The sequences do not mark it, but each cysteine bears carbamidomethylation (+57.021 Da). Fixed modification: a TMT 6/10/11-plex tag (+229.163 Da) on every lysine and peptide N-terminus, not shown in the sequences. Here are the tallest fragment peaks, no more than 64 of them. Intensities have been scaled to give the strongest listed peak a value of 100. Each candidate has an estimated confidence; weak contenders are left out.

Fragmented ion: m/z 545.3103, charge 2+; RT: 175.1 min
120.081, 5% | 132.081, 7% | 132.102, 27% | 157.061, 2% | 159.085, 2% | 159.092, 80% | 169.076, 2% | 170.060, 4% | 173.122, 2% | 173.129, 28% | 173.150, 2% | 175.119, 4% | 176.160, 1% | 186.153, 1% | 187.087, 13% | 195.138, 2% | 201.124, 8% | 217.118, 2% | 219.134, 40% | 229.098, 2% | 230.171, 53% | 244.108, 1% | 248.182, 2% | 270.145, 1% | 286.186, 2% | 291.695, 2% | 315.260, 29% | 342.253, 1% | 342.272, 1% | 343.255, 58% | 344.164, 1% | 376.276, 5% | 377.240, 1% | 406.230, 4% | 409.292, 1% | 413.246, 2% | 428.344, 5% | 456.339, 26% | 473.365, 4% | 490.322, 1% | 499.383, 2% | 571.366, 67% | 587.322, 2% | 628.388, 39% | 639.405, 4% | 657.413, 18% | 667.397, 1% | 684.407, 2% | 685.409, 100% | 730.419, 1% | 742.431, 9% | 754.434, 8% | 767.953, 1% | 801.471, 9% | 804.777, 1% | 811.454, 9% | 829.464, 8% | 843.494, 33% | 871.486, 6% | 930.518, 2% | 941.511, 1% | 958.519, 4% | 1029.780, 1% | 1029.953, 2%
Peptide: IIDGGWSL - 0.99
Mods: only the fixed ones
Cleavages seen: 7 of 7
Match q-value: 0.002
Specificity: one end was not made by the enzyme
Order taken from the database: none
Annotated peaks: 132.10: y(1) | 159.09: immonium W | 201.12: y(2)-H2O | 219.13: y(2) | 230.17: tag ion | 244.11: int GW | 315.26: a(1) | 343.26: b(1) | 428.34: a(2) | 456.34: b(2) | 571.37: b(3) | 628.39: b(4) | 657.41: a(5) | 667.40: b(5)-H2O | 685.41: b(5) | 843.49: a(6) | 871.49: b(6) | 958.52: b(7)

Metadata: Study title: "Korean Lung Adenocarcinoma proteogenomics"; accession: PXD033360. The sample was sourced from Homo sapiens. Proteolysis was carried out with trypsin. Precursors were fragmented using HCD; instrument: Q Exactive.